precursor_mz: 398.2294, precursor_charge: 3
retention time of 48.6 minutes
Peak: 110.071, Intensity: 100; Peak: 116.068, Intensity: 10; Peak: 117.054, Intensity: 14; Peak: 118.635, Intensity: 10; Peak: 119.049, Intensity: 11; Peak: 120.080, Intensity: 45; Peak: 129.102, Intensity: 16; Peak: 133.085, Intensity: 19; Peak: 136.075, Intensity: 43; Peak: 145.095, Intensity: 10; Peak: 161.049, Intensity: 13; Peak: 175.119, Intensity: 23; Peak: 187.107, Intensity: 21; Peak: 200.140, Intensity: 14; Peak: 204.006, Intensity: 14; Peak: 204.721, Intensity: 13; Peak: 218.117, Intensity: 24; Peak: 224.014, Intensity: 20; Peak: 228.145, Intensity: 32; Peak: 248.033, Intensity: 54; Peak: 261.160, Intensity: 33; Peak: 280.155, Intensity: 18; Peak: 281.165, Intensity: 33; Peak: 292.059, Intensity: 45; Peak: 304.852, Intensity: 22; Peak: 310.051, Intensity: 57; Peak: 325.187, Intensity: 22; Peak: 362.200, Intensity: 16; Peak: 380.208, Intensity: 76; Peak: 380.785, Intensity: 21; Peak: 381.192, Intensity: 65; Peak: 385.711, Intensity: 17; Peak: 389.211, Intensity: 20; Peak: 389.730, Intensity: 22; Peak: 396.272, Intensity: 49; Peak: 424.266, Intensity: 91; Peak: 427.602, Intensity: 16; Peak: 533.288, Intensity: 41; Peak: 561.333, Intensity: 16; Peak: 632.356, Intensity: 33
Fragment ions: H immonium = 110.071 | b4 = 424.266 | a4 = 396.272 | y4 = 533.288 | y5 = 632.356 | b5^2+ = 281.165 | b2 = 228.145 | y1 = 175.119 | b5 = 561.333
Best hit: RAPVHVNLMR
How sure: near certain, 98%
PTMs: none
Calculated mass: 1191.6659 Da
Precursor mass error: +0.4 ppm
Explained intensity: 34%
Cleavages seen: 5 of 9

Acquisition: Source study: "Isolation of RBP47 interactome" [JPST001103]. This one is from Arabidopsis thaliana. Experimental condition: material: leaf; extract: anti-GFP immunoprecipitate, on-bead tryptic digest. Proteins were digested with trypsin. Note that the instrument was LTQ Orbitrap.